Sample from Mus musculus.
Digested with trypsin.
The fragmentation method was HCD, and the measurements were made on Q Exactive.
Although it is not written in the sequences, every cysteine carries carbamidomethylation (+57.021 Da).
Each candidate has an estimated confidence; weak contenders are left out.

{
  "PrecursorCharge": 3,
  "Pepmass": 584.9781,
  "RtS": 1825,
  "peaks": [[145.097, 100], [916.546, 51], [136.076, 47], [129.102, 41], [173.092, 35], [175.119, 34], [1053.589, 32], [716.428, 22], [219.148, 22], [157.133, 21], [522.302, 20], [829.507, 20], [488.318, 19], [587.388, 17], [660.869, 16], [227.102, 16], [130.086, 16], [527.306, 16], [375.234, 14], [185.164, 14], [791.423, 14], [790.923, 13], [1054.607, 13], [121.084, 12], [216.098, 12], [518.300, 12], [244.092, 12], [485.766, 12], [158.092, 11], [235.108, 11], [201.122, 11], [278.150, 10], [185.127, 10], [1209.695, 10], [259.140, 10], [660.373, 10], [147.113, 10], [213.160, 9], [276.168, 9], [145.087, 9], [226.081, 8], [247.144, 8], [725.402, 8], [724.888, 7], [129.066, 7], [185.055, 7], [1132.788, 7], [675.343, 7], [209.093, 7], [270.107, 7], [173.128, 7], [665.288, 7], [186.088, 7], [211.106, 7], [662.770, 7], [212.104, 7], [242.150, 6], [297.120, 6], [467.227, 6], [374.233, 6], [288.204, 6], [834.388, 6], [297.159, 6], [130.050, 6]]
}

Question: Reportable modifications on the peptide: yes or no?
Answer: None.

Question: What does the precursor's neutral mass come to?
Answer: The calculation (m/z − 1.00728) × 3 returns 1751.912 Da.

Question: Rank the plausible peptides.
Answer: TANEQGVHSLEVLVTR (99%)

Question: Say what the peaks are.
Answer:
mz,ion
175.119,y1
276.168,y2
375.234,y3
488.318,y4
587.388,y5
716.428,y6
829.507,y7
916.546,y8
527.306,y9(2+)
1209.695,y11
790.923,y14(2+)
173.092,b2
158.092,y1-NH3
518.300,y9-H2O(2+)
660.373,y12-H2O(2+)
660.869,y12-NH3(2+)
724.888,y13-H2O(2+)
270.107,b3-NH3
145.097,a2
259.140,a3
173.128,internal SL-CO
185.164,internal VL-CO
186.088,internal AN
201.122,internal SL
213.160,internal VL
216.098,internal NE-CO
226.081,internal NE-H2O
244.092,internal NE
467.227,internal HSLE
791.423,y14(2+)+i